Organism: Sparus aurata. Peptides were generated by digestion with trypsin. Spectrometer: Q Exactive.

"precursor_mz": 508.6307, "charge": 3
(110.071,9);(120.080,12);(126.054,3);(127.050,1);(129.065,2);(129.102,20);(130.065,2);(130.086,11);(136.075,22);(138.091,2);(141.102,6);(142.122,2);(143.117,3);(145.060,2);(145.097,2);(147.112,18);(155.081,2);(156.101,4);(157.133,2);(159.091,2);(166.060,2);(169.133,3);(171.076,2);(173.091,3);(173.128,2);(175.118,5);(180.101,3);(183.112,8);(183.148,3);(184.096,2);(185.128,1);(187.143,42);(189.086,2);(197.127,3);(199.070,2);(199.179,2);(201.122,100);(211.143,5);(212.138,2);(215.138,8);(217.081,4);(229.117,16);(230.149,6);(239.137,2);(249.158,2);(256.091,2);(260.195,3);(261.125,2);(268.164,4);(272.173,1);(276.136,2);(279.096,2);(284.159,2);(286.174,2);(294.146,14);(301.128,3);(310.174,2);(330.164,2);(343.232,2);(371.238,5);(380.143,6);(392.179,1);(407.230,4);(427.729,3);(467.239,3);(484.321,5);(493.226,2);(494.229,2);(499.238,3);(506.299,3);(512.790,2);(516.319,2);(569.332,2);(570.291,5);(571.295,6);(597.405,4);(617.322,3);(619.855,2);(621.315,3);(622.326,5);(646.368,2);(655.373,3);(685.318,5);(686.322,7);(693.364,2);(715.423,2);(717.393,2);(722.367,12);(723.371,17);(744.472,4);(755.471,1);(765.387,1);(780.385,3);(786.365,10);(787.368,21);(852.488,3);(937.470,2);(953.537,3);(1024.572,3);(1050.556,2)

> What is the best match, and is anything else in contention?
TIATIATHDVQLLK - 0.99

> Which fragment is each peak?
- H immonium, 110.071
- y1-H2O, 129.102
- y1-NH3, 130.086
- y1, 147.112
- y3^2, 187.143
- b2-H2O, 197.127
- b2, 215.138
- y2, 260.195
- b3-H2O, 268.164
- b3, 286.174
- y9^2, 512.790
- y10^2, 569.332
- y11^2, 619.855
- y12-H2O^2, 646.368
- y12^2, 655.373
- y7, 852.488
- y8, 953.537
- y9, 1024.572

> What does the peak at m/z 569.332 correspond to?
The peak at m/z 569.332 is y10^2: the last 10 residues (IATHDVQLLK), charge 2+.

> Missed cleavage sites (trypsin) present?
No site was missed.

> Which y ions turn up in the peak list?
y1, y2, y3, y7, y8, y9, y10, y11 and y12.

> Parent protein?
Leucine rich repeat containing 47 (LRRC47, A0A671U3E4), residues 357 to 370.